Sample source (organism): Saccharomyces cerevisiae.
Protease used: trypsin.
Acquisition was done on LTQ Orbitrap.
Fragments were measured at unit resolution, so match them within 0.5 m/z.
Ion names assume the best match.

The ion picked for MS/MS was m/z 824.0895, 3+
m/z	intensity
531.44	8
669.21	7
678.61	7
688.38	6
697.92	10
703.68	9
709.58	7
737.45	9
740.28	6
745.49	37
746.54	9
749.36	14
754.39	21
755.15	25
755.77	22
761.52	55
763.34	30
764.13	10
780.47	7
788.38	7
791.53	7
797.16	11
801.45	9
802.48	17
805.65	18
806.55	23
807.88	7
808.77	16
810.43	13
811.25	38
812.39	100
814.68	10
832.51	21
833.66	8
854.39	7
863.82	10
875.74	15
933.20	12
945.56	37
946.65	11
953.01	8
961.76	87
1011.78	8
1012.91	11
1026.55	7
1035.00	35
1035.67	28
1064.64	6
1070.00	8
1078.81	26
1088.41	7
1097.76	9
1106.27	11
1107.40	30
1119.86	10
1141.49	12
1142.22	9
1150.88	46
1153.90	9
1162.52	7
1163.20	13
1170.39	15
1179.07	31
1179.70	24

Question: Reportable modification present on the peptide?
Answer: Yes; a heavy SILAC label on K24.

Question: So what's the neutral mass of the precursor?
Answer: That works out to 2469.247 Da: (m/z − 1.00728) × 3.

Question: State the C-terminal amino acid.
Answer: Lysine, i.e. K.

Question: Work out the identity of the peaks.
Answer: 1064.64 y10, 669.21 y13++ +GTN, 737.45 y14++ +H, 875.74 y16++ +IY, 933.20 y17++ +D, 961.76 y18++ +G, 1035.00 y19++ +F, 1078.81 y20++ +S, 1107.40 y21++ +G, 1150.88 y22++ +S, 1179.07 y23++ +G, 807.88 b16-H2O++

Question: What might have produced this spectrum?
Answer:
1. IGSGSFGDIYHGTNLISGEEVAIK[+6.0201] (confidence 99%)

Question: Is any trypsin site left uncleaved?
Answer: No missed cleavages.

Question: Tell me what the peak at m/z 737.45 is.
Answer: Peak m/z 737.45 -> y14++: the last 14 residues (HGTNLISGEEVAIK), charge 2+.

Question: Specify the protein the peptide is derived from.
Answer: Casein kinase I homolog HRR25 (HRR25, P29295), residues 15 to 38.

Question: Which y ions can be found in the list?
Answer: y10, y13, y14, y16, y17, y18, y19, y20, y21, y22 and y23.